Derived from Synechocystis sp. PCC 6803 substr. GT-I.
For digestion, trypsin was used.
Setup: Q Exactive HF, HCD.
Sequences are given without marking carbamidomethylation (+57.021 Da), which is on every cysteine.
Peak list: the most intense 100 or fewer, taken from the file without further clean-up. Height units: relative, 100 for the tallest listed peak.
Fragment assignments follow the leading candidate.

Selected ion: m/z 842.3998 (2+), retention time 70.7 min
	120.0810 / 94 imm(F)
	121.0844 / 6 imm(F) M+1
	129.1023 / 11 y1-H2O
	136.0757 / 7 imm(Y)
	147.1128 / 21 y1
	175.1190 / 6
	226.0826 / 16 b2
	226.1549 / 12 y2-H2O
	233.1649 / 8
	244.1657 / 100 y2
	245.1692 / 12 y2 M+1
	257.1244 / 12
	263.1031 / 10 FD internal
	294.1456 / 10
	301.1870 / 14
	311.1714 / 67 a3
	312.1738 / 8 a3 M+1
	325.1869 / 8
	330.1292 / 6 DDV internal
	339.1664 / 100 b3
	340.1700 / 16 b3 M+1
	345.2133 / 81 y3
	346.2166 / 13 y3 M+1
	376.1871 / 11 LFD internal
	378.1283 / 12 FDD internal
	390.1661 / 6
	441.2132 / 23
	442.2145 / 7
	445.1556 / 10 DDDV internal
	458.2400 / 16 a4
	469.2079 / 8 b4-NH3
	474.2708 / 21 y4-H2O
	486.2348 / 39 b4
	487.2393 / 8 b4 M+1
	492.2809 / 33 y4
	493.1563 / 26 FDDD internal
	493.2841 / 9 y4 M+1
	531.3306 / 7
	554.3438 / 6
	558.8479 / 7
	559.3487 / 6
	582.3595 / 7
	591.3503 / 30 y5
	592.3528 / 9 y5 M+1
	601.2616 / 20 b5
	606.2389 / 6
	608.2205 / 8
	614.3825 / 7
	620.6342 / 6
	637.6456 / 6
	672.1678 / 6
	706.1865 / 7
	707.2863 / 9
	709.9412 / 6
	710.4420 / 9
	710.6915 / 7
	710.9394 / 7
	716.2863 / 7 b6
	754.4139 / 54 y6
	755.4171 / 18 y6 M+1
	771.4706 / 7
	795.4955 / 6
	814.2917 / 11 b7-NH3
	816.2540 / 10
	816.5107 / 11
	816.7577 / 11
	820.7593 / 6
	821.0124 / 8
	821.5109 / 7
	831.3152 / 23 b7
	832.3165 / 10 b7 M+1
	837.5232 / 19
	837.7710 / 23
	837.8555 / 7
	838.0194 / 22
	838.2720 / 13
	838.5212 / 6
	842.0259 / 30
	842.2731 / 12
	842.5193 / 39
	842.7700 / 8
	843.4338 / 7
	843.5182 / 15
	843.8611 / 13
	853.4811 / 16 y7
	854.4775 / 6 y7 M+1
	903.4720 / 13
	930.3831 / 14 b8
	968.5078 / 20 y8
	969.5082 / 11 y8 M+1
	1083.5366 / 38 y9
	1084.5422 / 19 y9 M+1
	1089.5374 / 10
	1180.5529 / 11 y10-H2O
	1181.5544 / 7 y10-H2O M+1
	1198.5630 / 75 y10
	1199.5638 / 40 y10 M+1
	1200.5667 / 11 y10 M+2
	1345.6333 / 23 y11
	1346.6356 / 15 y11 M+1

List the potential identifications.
{"[-17.0265]-QNLFDDDVYVFTPK": "confident"}

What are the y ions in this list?
y1, y2, y3, y4, y5, y6, y7, y8, y9, y10 and y11.

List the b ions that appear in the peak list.
b2, b3, b4, b5, b6, b7 and b8.

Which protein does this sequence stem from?
Probable guanosine-3',5'-bis(diphosphate) 3'-pyrophosphohydrolase (spoT, P74007), residues 416 to 429.

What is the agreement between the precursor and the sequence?
m/z (calc) = 842.3987; error = +1.3 ppm.